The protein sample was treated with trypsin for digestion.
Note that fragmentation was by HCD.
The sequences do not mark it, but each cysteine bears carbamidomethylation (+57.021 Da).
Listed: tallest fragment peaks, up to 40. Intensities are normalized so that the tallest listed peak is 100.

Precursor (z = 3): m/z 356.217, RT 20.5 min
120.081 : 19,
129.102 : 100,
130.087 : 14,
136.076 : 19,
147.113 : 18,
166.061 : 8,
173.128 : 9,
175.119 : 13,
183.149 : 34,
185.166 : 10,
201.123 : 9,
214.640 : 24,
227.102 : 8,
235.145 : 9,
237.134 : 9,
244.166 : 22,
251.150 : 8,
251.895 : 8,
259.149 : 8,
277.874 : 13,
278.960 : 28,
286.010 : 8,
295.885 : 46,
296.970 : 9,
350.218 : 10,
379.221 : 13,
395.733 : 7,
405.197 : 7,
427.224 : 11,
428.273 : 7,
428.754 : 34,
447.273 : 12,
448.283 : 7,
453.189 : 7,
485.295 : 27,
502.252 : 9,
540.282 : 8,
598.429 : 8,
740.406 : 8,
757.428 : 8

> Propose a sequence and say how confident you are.
PIVTVEPRR (0.99)

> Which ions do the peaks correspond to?
y7^2 at 428.754, a2 at 183.149, y8^2 at 485.295, y3^2 at 214.640, y6^2 at 379.221, y1 at 175.119, precursor-18^3 at 350.218, y6-17 at 740.406, y6 at 757.428, y3 at 428.273